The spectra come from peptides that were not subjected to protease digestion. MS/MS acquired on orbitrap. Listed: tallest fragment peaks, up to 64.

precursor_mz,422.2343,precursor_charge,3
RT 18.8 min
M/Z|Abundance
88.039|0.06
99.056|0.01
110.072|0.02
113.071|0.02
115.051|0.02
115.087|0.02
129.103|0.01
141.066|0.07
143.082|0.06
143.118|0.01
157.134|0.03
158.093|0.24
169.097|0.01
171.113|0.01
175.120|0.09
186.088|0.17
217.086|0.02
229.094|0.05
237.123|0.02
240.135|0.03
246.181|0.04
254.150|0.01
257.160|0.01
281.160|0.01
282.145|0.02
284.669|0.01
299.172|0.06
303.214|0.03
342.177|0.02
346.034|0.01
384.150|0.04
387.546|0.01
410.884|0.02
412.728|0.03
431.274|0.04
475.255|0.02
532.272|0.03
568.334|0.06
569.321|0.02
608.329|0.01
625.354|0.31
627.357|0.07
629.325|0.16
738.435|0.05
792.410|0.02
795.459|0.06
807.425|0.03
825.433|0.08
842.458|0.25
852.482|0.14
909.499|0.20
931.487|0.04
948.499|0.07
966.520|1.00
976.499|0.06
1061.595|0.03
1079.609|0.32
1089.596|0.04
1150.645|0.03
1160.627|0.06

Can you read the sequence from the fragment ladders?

Precursor m/z 422.2343 at 3+ works out to 1263.681 Da neutral mass.

y series read C-terminus first; origin at water plus a proton (19.018):
y1 175.120: +156.102 = R
y2 303.214: +128.094 = K
y3 431.274: +128.060 = Q
y4 568.334: +137.060 = H
y5 625.354: +57.020 = G
y6 738.435: +113.081 = L/I
y7 795.459: +57.024 = G
y8 852.482: +57.023 = G
y9 909.499: +57.017 = G
y10 966.520: +57.021 = G
y11 1079.609: +113.089 = L/I
y12 1150.645: +71.036 = A
Final y -> MH+: 114.04 = N

Reading from the N-terminal end, the b series starts at a proton (1.007):
b2 186.088: +185.081 = a gap that fits A + N, or G + Q (order open)
b3 299.172: +113.084 = L/I

The assignment is NAIGGGGIGHQKR, and calculation gives its mass as 1263.680 Da. The masses do not tell L from I, so that choice is not read from the ladders.

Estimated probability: 99%
Peak labels:
110.072: immonium H
115.051: internal GG
143.118: internal IG-CO
158.093: a2+
171.113: internal IG
175.120: y1+
186.088: b2+
229.094: internal GGGG
257.160: internal QK
281.160: b3-H2O+
282.145: b3-NH3+
284.669: y4++
299.172: b3+
303.214: y2+
431.274: y3+
475.255: y10-NH3++
568.334: y4+
608.329: y5-NH3+
625.354: y5+
738.435: y6+
795.459: y7+
852.482: y8+
909.499: y9+
966.520: y10+
1079.609: y11+
1150.645: y12+